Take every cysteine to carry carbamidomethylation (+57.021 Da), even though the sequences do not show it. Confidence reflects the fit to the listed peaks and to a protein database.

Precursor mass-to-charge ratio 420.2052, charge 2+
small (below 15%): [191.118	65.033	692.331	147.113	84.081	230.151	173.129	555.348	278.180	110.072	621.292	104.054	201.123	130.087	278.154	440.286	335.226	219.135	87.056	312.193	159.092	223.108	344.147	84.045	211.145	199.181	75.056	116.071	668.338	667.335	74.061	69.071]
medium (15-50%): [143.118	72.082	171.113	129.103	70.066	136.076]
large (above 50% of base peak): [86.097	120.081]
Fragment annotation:
* 147.113 = y1 +K
* 278.154 = y2 +M
* 621.292 = y5 +DDL
* 692.331 = y6 +A
* 129.103 = y1-H2O
* 130.087 = y1-NH3
* 191.118 = a2
* 344.147 = int DDL
* 84.081 = immonium K-NH3
* 86.097 = immonium L/I
* 104.054 = immonium M
* 120.081 = immonium F
Assignment: FADDLMK 0.65
Neutral mass: 838.396 Da

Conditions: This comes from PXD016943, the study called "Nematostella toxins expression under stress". Derived from Nematostella vectensis. Sample conditions: material: whole polyps (3 females pooled); strain: North Carolina population; treatment: control (20 °C, normal conditions). Proteolysis was carried out with trypsin. Spectra from Q Exactive, fragmentation method HCD.